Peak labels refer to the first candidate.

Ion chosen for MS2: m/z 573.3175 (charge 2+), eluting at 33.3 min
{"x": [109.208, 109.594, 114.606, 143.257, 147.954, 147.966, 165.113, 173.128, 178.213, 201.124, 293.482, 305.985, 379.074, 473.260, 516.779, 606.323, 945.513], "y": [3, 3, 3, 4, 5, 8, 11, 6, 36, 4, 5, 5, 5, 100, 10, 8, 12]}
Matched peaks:
| m/z | ion |
|---|---|
| 606.323 | y6 |
| 945.513 | y8 |
| 473.260 | y8 2+ |
| 516.779 | y9 2+ |
| 201.124 | b2 |
| 173.128 | a2 |
Possible sequences:
#1 ISPK(gg)STGSVR, 90%
Calculated monoisotopic mass: 1144.6200 Da
Matched intensity: 62%
Cleavages seen: 3 of 9
Species: Homo sapiens

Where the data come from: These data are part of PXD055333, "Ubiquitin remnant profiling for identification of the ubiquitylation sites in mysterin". Sample organism: Homo sapiens. Sample conditions: strain: HEK293T; material: cells; genotype: mysterin RING finger and RZ finger mutant (H4014N/H4509A) overexpression; extract: K-ε-GG ubiquitin remnant peptide enrichment. Peptides were produced with trypsin as the protease. Instrument and fragmentation method: Orbitrap Fusion Lumos, HCD.